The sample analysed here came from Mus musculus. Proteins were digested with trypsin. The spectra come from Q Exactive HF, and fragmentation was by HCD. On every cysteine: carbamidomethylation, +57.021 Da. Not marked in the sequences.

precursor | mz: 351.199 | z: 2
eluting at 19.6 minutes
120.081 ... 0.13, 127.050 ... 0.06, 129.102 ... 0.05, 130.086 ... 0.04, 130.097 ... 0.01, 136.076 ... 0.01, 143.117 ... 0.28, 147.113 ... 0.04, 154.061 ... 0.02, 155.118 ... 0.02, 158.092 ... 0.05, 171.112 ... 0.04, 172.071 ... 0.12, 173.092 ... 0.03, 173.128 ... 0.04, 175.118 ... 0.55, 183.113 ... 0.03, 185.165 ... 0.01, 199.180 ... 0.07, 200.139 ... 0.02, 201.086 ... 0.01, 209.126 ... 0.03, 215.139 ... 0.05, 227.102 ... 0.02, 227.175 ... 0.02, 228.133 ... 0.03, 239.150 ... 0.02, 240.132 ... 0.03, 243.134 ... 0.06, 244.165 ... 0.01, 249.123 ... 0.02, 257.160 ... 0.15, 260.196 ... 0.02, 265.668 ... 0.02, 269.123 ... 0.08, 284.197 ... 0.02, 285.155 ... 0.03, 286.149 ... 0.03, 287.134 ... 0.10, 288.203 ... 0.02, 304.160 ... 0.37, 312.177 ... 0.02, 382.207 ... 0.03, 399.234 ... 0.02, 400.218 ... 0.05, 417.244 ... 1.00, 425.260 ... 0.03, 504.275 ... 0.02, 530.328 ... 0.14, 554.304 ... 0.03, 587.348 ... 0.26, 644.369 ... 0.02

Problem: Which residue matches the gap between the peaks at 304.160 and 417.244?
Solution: A residue mass of 113.084, that of leucine or isoleucine (L/I), matches the observed gap of 113.084.

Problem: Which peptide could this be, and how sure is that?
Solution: GGGLIER
Conf.: confident

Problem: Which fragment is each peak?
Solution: internal-GL-CO 143.117; b3-H2O 154.061; y1-NH3 158.092; internal-GL 171.112; b3 172.071; y1 175.118; internal-LI-CO 199.180; internal-IE-CO 215.139; internal-LI 227.175; internal-GGL 228.133; internal-IE 243.134; a4 257.160; y4²⁺ 265.668; internal-GLI 284.197; b4 285.155; y2-H2O 286.149; y2-NH3 287.134; y2 304.160; y3-H2O 399.234; y3-NH3 400.218; y3 417.244; y4 530.328; y5 587.348; y6 644.369